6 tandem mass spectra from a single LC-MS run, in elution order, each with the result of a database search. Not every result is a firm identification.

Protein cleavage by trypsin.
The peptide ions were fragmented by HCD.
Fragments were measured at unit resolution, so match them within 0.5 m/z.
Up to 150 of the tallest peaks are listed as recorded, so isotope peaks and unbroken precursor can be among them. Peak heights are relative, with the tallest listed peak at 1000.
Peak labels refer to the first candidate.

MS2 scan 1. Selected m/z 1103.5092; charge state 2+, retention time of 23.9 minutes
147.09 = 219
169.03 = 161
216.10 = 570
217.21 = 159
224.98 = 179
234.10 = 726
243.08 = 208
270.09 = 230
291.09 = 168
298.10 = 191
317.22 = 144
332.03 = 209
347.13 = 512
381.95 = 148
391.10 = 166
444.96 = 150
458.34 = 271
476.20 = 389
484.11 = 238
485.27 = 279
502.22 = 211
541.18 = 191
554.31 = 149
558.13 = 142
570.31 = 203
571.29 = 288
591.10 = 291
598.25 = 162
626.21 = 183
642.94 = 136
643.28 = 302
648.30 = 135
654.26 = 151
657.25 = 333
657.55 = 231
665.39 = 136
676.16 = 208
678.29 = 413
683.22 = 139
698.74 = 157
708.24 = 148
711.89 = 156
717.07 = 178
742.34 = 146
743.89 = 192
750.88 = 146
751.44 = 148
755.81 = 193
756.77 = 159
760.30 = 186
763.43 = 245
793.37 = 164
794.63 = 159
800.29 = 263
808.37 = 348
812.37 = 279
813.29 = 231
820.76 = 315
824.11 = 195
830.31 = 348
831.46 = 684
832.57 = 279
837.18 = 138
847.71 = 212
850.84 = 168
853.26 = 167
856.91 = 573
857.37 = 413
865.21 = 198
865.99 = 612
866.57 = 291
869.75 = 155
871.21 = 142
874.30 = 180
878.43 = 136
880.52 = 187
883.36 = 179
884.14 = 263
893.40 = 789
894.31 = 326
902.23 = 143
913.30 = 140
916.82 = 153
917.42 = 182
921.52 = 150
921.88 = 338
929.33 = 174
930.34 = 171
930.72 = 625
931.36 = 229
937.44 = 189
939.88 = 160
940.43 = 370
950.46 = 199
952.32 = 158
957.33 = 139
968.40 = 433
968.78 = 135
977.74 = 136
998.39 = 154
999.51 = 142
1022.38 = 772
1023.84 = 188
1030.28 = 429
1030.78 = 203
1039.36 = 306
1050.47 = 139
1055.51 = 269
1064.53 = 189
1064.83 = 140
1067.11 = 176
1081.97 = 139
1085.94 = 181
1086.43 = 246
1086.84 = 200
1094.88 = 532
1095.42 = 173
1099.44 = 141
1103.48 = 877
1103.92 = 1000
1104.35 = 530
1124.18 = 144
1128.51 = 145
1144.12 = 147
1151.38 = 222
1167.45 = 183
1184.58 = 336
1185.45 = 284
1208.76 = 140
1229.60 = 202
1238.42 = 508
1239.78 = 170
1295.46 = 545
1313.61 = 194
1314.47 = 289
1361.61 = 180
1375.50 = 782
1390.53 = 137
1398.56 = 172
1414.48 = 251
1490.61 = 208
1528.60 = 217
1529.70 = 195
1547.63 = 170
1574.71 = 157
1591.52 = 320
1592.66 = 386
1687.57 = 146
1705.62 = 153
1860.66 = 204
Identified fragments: nothing assigned
Candidate sequences: no peptide assigned

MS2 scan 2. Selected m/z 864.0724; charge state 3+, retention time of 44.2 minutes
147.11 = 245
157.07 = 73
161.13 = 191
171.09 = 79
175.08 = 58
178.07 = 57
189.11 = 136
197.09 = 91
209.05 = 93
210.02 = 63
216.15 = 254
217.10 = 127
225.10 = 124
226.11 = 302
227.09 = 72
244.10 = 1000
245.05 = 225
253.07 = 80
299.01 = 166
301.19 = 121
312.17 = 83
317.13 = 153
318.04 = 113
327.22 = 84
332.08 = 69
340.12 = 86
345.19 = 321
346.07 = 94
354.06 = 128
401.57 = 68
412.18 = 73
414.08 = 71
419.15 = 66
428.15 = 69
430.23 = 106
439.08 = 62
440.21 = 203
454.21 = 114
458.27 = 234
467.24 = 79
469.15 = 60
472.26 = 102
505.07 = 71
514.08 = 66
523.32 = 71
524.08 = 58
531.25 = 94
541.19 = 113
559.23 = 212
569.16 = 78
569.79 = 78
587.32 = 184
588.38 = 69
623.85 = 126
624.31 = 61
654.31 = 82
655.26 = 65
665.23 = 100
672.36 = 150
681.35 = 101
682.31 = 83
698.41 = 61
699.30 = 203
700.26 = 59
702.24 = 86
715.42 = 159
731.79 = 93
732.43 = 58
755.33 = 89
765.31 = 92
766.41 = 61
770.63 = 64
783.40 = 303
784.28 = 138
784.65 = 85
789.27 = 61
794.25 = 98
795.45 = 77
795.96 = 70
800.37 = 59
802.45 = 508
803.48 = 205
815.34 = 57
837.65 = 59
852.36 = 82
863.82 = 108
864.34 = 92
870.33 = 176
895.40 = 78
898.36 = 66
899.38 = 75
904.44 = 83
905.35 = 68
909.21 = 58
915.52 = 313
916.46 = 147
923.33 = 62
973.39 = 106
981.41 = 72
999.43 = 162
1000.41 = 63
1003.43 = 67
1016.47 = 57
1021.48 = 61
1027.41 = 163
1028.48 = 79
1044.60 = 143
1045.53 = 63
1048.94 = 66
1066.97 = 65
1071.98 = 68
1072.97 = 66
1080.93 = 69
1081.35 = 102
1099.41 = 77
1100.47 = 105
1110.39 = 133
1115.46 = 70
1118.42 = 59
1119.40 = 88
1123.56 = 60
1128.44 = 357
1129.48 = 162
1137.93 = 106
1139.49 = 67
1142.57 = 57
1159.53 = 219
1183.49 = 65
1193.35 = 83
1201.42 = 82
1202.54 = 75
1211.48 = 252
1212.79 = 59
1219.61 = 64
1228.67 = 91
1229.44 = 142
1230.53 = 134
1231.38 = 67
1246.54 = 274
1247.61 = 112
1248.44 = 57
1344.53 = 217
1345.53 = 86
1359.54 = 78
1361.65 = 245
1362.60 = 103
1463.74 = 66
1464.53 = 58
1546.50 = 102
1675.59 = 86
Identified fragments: 147.11 -> y1 +K, 244.10 -> y2 +P, 345.19 -> y3 +T, 458.27 -> y4 +L, 587.32 -> y5 +E, 715.42 -> y6 +K, 802.45 -> y7 +S, 915.52 -> y8 +L, 1044.60 -> y9 +E, 1159.53 -> y10 +D, 1246.54 -> y11 +S, 623.85 -> y11^2+, 1361.65 -> y12 +N[+0.9840], 681.35 -> y12^2+, 731.79 -> y13^2+ +T, 904.44 -> y16^2+ +SEE, 973.39 -> y17^2+ +H, 1080.93 -> y19^2+ +TD, 189.11 -> b2 +TS, 317.13 -> b3 +Q, 430.23 -> b4 +L, 531.25 -> b5 +T, 783.40 -> b7 +DH, 870.33 -> b8 +S, 999.43 -> b9 +E, 1128.44 -> b10 +E, 1229.44 -> b11 +T, 1344.53 -> b12 +N[+0.9840], 1546.50 -> b14 +SD, 1675.59 -> b15 +E, 1066.97 -> b19^2+, 1123.56 -> b20^2+ +L, 226.11 -> y2-H2O, 327.22 -> y3-H2O, 440.21 -> y4-H2O, 698.41 -> y6-NH3, 1142.57 -> y10-NH3, 171.09 -> b2-H2O, 299.01 -> b3-H2O, 412.18 -> b4-H2O, 981.41 -> b9-H2O, 1110.39 -> b10-H2O, 1211.48 -> b11-H2O, 161.13 -> a2, 755.33 -> a7, 1100.47 -> a10, 588.38 -> y5 isotope, 784.28 -> b7 isotope, 803.48 -> y7 isotope, 916.46 -> y8 isotope, 1000.41 -> b9 isotope, 1045.53 -> y9 isotope, 1129.48 -> b10 isotope, 1230.53 -> b11 isotope, 1247.61 -> y11 isotope, 1345.53 -> b12 isotope, 1362.60 -> y12 isotope
Candidate sequences:
1. TSQLTDHSEETN[+0.9840]SDELSKELTPK (prob. 0.98)
Modified residues: deamidation on N12 | Calculated mass: 2589.1930 Da | Mass error: +0.9 ppm | Backbone bonds with an ion: 21 of 22 | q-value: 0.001

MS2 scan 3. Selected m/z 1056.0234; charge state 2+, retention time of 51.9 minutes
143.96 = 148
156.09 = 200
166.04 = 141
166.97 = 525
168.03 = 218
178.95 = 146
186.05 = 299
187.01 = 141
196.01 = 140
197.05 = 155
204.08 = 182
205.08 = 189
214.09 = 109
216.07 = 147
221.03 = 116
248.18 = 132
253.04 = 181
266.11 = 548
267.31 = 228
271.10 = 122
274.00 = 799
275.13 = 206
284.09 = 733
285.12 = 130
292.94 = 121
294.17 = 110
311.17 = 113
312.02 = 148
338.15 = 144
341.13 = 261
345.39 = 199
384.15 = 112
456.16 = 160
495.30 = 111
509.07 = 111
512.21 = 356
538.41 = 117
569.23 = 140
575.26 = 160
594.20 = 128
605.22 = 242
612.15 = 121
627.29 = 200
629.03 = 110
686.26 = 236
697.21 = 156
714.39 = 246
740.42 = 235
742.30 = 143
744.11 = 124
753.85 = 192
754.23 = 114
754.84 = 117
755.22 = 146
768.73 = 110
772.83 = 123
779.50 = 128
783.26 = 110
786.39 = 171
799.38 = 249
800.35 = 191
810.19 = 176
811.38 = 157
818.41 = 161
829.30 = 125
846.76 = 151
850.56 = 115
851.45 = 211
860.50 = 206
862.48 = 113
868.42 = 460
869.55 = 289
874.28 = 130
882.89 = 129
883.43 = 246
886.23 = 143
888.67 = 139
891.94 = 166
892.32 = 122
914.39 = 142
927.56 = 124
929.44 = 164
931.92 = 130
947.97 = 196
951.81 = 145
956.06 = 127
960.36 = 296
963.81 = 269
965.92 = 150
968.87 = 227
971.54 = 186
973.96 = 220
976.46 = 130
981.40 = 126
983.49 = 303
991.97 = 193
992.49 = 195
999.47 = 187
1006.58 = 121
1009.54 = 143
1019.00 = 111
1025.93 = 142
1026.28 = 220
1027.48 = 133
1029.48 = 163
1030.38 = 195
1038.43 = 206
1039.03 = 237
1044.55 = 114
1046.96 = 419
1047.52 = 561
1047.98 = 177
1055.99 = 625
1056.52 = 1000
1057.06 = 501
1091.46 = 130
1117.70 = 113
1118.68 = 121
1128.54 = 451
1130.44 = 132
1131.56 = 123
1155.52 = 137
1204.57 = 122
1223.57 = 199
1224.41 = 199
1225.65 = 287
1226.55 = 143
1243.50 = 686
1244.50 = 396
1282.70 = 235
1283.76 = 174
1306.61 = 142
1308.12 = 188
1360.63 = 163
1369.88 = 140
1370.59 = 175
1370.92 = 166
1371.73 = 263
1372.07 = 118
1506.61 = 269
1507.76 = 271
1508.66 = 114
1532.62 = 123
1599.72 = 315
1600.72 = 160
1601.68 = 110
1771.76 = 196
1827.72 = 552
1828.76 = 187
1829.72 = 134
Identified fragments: 284.09 -> y2 +HK, 512.21 -> y4 +LD, 627.29 -> y5 +D, 740.42 -> y6 +L, 868.42 -> y7 +K, 983.49 -> y8 +D, 1282.70 -> y10 +LE[+57.0215], 1506.61 -> y12 +HS, 753.85 -> y12^2+, 891.94 -> y14^2+ +EF, 956.06 -> y15^2+ +Q, 999.47 -> y16^2+ +S, 605.22 -> b5, 742.30 -> b6 +H, 829.30 -> b7 +S, 1128.54 -> b9 +LE[+57.0215], 1243.50 -> b10 +D, 1371.73 -> b11 +K, 1599.72 -> b13 +LD, 1827.72 -> b15 +LD, 266.11 -> y2-H2O, 851.45 -> y7-NH3, 311.17 -> b3-H2O, 312.02 -> b3-NH3, 1046.96 -> prec-H2O^2+, 869.55 -> y7 isotope, 1244.50 -> b10 isotope, 1283.76 -> y10 isotope, 1507.76 -> y12 isotope, 1600.72 -> b13 isotope, 1828.76 -> b15 isotope
Candidate sequences:
1. LSQEFHSLE[+57.0215]DKLDLDHK (prob. 0.40)
2. LSQEFH[+57.0215]SLEDKLDLDHK (prob. 0.30)
3. anything else (prob. 0.30)

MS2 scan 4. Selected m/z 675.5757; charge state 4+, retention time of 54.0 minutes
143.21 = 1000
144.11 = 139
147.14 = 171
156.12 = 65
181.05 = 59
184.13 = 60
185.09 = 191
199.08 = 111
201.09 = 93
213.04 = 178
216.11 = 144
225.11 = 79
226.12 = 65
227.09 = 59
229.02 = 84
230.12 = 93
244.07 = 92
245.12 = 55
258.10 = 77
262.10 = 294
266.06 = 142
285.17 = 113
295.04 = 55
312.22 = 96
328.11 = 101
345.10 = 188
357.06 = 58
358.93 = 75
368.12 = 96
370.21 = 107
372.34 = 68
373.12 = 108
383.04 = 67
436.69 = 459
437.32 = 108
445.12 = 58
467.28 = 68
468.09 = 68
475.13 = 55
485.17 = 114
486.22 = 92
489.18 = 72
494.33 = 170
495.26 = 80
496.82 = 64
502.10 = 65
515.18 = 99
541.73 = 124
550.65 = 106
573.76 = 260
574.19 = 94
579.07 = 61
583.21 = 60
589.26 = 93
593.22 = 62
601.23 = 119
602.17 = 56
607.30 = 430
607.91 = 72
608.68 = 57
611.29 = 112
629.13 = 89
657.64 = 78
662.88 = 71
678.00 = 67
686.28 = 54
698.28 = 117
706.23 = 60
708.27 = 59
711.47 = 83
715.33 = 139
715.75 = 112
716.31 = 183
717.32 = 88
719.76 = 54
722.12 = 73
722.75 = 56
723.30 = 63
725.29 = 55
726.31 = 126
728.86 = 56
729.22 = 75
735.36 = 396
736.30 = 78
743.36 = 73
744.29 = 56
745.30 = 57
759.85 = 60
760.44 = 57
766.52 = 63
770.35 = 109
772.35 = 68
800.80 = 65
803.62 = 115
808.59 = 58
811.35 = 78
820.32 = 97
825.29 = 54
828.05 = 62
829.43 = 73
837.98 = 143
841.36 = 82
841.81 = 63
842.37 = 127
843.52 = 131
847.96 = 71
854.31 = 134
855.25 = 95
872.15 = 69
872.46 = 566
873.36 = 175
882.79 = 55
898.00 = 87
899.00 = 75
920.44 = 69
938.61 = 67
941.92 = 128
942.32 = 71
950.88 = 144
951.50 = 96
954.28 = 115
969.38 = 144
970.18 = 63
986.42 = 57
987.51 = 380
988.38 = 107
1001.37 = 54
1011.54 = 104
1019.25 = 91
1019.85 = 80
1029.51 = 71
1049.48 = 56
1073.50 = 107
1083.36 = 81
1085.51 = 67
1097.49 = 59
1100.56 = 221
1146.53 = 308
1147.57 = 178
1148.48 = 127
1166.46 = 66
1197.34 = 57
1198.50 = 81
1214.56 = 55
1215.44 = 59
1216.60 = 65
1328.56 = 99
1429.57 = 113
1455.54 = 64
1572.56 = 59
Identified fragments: nothing assigned
Candidate sequences: no peptide assigned

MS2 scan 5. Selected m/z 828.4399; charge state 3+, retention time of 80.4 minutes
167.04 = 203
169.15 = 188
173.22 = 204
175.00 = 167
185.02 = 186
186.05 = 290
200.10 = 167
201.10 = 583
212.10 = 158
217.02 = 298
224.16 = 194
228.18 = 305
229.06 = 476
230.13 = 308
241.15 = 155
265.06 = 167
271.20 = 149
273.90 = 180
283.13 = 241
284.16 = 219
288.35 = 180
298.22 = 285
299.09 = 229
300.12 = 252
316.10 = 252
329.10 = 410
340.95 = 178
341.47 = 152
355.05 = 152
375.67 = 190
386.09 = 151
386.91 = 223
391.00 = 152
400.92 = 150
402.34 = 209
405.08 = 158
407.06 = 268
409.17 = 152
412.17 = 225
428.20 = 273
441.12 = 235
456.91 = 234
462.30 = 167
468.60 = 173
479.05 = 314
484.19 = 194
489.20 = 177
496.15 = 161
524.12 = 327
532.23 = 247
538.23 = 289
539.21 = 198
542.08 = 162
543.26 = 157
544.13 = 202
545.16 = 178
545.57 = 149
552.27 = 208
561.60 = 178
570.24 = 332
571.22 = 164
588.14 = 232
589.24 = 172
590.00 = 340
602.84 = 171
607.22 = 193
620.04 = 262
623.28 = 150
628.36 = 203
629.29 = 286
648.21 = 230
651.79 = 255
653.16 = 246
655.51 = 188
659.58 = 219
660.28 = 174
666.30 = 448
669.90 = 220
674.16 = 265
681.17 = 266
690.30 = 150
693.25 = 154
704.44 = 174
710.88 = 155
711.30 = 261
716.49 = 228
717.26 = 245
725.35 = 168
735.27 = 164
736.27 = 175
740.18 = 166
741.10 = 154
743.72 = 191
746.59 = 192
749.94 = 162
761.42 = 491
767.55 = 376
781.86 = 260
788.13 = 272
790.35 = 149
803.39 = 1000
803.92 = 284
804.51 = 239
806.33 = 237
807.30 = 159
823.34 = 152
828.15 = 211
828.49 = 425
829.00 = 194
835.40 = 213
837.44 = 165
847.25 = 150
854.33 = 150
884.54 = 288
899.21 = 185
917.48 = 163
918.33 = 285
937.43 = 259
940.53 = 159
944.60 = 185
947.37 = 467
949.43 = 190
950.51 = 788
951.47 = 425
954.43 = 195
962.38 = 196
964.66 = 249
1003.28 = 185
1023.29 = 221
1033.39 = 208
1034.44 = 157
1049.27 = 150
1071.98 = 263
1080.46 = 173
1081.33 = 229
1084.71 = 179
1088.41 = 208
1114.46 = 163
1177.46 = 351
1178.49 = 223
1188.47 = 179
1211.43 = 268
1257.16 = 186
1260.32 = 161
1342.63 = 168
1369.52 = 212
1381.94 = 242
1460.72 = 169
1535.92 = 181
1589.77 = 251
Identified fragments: 175.00 -> y1 +R, 538.23 -> y4 +YSI, 666.30 -> y5 +Q, 803.39 -> y6 +H, 950.51 -> y7 +F, 1177.46 -> y9 +NI, 1460.72 -> y12 +GII, 1589.77 -> y13 +E, 1080.46 -> b9, 710.88 -> b12^2+ +IIN, 767.55 -> b13^2+ +I, 212.10 -> b2-H2O, 570.24 -> b5-NH3, 571.22 -> b5-NH3 isotope, 951.47 -> y7 isotope, 1178.49 -> y9 isotope
Candidate sequences:
1. TKLEDH[+57.0215]LEGIINIFHQYSIR (prob. 0.60)
2. TKLE[+57.0215]DHLEGIINIFHQYSIR (prob. 0.05)
3. TKLED[+57.0215]HLEGIINIFHQYSIR (prob. 0.05)
4. anything else (prob. 0.30)

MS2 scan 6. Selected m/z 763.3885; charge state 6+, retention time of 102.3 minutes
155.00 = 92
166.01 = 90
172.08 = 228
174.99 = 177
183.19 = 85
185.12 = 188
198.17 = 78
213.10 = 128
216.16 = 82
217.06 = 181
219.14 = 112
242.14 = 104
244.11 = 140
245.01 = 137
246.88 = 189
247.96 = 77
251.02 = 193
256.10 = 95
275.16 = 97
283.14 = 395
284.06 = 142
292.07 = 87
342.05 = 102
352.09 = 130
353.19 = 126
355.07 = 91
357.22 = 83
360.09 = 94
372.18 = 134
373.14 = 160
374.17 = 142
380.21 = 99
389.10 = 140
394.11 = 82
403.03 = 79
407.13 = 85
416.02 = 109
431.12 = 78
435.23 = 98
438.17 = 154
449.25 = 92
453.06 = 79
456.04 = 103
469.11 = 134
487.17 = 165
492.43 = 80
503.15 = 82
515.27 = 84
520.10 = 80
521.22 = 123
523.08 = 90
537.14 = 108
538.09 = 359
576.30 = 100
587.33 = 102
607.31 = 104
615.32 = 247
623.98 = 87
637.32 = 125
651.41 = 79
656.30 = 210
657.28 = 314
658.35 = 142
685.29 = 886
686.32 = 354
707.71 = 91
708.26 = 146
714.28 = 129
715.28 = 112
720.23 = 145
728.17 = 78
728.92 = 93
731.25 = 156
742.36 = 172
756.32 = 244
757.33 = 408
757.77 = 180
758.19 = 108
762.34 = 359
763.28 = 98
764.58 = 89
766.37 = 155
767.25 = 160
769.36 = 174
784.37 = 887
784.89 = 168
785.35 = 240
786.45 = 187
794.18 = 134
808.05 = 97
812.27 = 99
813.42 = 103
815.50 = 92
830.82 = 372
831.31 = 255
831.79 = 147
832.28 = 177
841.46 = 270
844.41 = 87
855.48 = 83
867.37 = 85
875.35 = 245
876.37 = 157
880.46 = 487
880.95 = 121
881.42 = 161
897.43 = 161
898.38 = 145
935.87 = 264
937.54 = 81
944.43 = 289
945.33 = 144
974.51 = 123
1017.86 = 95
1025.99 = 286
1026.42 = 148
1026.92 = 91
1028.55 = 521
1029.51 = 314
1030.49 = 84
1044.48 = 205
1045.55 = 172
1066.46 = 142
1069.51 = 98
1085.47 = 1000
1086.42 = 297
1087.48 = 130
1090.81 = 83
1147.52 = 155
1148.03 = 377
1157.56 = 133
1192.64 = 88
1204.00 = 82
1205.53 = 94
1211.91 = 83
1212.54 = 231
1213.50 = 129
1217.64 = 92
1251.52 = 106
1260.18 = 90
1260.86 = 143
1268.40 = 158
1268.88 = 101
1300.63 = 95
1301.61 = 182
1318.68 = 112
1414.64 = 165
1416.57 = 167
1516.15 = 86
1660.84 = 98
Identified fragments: 174.99 -> y1 +R, 587.33 -> y4 +FAH[+57.0215], 715.28 -> y5 +Q, 875.35 -> y6 +C[+57.0215], 1085.47 -> y8 +PI, 1300.63 -> y10 +SK, 1414.64 -> y11 +N, 757.33 -> y12^2+ +V, 1660.84 -> y13 +F, 830.82 -> y13^2+, 880.46 -> y14^2+ +V, 1148.03 -> y18^2+, 1268.88 -> y20^2+ +LE, 251.02 -> b2 +LH, 538.09 -> b5 +TDA, 685.29 -> b6 +F, 784.37 -> b7 +V, 1066.46 -> b10 +PGQ, 766.37 -> b7-H2O, 657.28 -> a6, 352.09 -> b3 or y2-NH3, 686.32 -> b6 isotope, 876.37 -> y6 isotope, 1086.42 -> y8 isotope
Candidate sequences:
1. LHTDAFVPGQPFELQFLVLENEYQVFVNSKPIC[+57.0215]QFAH[+57.0215]R (prob. 0.85)
2. anything else (prob. 0.15)
Modified residues: carbamidomethylation on C33 and carbamidomethylation on H37 | Calculated mass: 4574.2845 Da | Mass error: +0.6 ppm | Backbone bonds with an ion: 17 of 37 | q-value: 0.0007